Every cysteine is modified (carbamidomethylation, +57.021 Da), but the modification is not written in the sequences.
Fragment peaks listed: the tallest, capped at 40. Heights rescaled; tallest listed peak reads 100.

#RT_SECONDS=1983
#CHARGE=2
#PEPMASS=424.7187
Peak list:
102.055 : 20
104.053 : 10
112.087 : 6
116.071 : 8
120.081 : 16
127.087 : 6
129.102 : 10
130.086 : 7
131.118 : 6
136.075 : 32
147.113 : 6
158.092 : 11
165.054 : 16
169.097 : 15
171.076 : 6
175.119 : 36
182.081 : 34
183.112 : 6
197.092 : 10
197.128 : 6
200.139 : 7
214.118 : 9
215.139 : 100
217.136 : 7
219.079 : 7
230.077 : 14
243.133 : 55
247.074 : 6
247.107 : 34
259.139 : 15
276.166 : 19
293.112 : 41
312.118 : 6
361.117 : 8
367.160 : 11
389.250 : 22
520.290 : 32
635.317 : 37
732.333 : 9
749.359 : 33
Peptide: VNDMITR
Confidence in the match: almost certain
Modified residues: none; Elemental formula: C34H61N11O12S; Monoisotopic mass: 847.4222 Da; Explained intensity: 36%; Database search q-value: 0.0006
Fragment matches: 104.053 is imm M; 112.087 is imm R-NH3; 158.092 is y1-NH3; 175.119 is y1; 197.092 is b2-NH3; 214.118 is b2; 259.139 is y2-NH3; 276.166 is y2; 312.118 is b3-NH3; 361.117 is int NDM; 389.250 is y3; 520.290 is y4; 635.317 is y5; 732.333 is y6-NH3; 749.359 is y6

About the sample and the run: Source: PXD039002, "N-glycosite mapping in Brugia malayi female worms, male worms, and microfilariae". Species sampled: Brugia malayi. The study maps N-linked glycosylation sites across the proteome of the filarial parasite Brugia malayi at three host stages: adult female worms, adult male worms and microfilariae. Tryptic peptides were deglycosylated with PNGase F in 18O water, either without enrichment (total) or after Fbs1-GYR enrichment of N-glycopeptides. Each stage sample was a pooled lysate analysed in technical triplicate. The proteins were cleaved with trypsin. Acquired on Q Exactive with HCD.